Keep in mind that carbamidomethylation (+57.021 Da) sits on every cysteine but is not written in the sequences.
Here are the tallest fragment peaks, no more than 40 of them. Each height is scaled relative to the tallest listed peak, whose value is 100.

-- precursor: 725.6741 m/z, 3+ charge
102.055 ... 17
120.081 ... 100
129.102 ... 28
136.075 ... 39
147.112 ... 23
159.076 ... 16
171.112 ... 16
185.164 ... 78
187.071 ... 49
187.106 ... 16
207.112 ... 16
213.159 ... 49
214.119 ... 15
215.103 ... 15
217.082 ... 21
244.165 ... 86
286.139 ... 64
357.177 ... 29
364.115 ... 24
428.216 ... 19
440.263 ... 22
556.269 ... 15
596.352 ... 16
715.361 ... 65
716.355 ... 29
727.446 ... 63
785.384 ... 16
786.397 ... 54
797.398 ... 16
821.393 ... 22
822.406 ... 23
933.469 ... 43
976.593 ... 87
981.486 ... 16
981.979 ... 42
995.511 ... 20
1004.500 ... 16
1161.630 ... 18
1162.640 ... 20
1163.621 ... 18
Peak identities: 102.055 -> immonium E; 120.081 -> immonium F; 129.102 -> y1-H2O; 147.112 -> y1; 159.076 -> a2; 171.112 -> int(AV); 187.071 -> b2; 214.119 -> int(AAA); 244.165 -> y2; 286.139 -> b3; 357.177 -> b4; 428.216 -> b5; 556.269 -> b7; 715.361 -> y7; 785.384 -> b10; 786.397 -> y8; 933.469 -> y9; 1004.500 -> y10
Possible sequences:
- DAVAAGASAAAADEAFAGADIDPK (confident, 99%)
PTMs: none | Formula: C92H143N25O36 | Mass error: -5.6 ppm | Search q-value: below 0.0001 | Neutral mass: 2174.000 Da

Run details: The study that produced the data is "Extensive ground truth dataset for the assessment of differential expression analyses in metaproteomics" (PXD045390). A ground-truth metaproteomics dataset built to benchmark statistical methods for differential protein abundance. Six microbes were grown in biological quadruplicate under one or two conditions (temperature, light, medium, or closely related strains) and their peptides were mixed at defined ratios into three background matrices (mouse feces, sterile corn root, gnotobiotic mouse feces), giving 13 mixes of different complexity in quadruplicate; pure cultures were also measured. The enzyme used for digestion was trypsin. MS2 spectra: HCD, acquired on Orbitrap Exploris 480.